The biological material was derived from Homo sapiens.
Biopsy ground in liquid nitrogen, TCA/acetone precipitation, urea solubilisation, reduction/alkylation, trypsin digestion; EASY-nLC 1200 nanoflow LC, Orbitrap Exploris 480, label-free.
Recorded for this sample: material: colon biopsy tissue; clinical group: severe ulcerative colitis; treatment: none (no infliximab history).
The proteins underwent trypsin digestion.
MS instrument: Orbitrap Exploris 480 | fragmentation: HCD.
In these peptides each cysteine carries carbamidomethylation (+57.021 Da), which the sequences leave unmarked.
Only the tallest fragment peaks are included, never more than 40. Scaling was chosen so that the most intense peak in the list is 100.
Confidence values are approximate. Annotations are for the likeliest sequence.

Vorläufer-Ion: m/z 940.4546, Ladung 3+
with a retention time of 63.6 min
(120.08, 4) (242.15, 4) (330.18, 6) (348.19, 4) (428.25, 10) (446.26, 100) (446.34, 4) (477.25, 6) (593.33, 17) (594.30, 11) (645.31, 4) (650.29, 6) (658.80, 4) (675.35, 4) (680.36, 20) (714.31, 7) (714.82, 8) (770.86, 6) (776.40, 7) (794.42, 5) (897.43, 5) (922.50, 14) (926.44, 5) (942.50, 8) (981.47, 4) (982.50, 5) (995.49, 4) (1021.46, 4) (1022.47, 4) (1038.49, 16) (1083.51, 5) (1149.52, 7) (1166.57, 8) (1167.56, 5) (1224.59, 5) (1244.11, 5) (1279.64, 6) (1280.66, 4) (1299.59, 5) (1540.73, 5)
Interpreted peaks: 120.08 imm. F; 242.15 b2+; 594.30 y5+; 650.29 b11++; 714.31 b12++; 770.86 b13++; 897.43 b8+; 981.47 y8+; 1021.46 y9-NH3+; 1022.47 y9-NH3+ isotope; 1038.49 y9+; 1083.51 b9+; 1149.52 y10-NH3+; 1166.57 y10+; 1279.64 y11+; 1299.59 b11+; 1540.73 b13+
Candidates:
  LQSGTHCLWTDQLLQGSEK(carb)GFQSR	40%
Observed mass: 2818.342 Da